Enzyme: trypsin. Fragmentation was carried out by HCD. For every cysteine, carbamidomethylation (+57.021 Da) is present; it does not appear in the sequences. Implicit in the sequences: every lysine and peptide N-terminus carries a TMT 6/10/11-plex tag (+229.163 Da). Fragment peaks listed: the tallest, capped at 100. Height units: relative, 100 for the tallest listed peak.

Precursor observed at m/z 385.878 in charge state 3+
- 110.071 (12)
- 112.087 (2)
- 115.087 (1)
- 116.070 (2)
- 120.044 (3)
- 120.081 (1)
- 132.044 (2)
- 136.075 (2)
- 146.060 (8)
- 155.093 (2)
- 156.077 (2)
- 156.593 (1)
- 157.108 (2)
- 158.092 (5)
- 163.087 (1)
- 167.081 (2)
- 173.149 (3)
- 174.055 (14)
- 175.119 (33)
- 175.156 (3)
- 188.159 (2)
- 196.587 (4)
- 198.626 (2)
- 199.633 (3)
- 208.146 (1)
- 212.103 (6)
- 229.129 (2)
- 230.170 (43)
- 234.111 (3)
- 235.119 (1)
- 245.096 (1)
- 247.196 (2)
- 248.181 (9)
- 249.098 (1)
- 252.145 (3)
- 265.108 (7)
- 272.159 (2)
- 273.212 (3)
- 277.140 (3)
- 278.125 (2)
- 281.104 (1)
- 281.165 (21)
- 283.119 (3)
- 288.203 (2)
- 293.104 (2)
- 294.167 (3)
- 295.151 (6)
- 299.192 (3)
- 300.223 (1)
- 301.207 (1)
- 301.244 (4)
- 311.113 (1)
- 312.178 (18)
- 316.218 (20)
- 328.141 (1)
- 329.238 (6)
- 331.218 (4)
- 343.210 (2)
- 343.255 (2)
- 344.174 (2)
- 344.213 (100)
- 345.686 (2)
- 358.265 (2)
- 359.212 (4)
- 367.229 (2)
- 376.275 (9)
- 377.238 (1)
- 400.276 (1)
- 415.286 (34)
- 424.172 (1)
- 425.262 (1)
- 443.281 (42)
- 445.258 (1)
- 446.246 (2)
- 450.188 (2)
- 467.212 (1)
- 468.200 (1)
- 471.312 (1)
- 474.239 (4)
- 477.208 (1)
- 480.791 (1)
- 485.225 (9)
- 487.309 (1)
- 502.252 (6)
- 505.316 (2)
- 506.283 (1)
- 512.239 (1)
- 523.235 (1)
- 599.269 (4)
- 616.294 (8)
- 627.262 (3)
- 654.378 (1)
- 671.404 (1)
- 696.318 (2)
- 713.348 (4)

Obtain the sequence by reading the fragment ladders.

With a charge of 3+, the precursor at m/z 385.878 amounts to 1154.612 Da as a neutral molecule.

From the C-terminus, the y series, with water plus one proton (19.018) as its origin:
y1 175.119: +156.101 = R
y2 312.178: +137.059 = H
y3 502.252: +190.074 = W(+3.99)
y4 616.294: +114.042 = N
y5 713.348: +97.054 = P
Between the last y ion and the whole peptide (MH+): 442.27 = a gap consistent with G + R, or N + V, after taking off the terminal +229.16

For the b series, read from the N-terminus and start from a proton (1.007):
b1 344.213: +343.206 = N with the terminal +229.16
b2 443.281: +99.068 = V
b4 654.378: +211.097 = a gap consistent with N + P
Mass difference, last b ion to MH+ minus H2O: 483.23 = a gap, left open

We match the spectrum to NVPNW[Trp->Kynurenin]HR, calculated mass 1154.615 Da.

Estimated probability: 90%
Fragment ions:
ion	m/z
y1 +R	175.119
y2 +H	312.178
y2 2+	156.593
y3 +W[Trp->Kynurenin]	502.252
y4 +N	616.294
y5 +P	713.348
b1 +N	344.213
b2 +V	443.281
b4 +PN	654.378
y1-H2O	157.108
y1-NH3	158.092
y2-H2O	294.167
y2-NH3	295.151
y3-NH3	485.225
y4-NH3	599.269
y5-NH3	696.318
a1	316.218
a2	415.286
int. PN	212.103
int. W[Trp->Kynurenin]H	328.141
imm(H)	110.071
imm(R-NH3)	112.087
intact tag	230.170